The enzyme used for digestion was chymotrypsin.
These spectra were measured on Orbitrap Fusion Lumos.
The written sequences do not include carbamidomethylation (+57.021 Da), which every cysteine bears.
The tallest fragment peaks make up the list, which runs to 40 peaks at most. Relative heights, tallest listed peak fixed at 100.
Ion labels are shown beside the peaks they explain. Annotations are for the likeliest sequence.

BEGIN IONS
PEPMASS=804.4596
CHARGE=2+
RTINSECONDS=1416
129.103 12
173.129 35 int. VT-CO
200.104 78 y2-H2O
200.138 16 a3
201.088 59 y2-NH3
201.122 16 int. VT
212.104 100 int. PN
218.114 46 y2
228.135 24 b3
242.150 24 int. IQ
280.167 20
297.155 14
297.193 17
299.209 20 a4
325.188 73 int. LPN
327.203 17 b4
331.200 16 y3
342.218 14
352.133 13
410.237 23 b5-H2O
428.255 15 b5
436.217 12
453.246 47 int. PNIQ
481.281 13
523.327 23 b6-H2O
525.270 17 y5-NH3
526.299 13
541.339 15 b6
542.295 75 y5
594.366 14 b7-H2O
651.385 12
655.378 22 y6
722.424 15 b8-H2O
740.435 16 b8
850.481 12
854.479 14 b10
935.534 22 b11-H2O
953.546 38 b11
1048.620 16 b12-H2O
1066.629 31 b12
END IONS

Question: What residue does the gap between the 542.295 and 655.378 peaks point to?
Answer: Delta = 113.083; match: leucine or isoleucine (L/I) (residue mass 113.084).

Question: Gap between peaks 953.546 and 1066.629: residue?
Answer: The interval measures 113.083 and matches leucine or isoleucine (L/I), residue mass 113.084.

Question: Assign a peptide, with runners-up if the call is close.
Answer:
1. LGGVTIAQGGVLPNIQA - 0.99

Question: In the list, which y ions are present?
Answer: y2, y3, y5 and y6.

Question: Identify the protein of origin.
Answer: Histone H2A type 1-A (H2AC1, Q96QV6), residues 98 to 114 (shared; other genes: 2).

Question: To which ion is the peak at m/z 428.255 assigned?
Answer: The ion observed at m/z 428.255 is b5. It represents the first 5 residues (LGGVT), charge 1+.

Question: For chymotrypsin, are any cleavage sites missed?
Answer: 1 missed, following L1.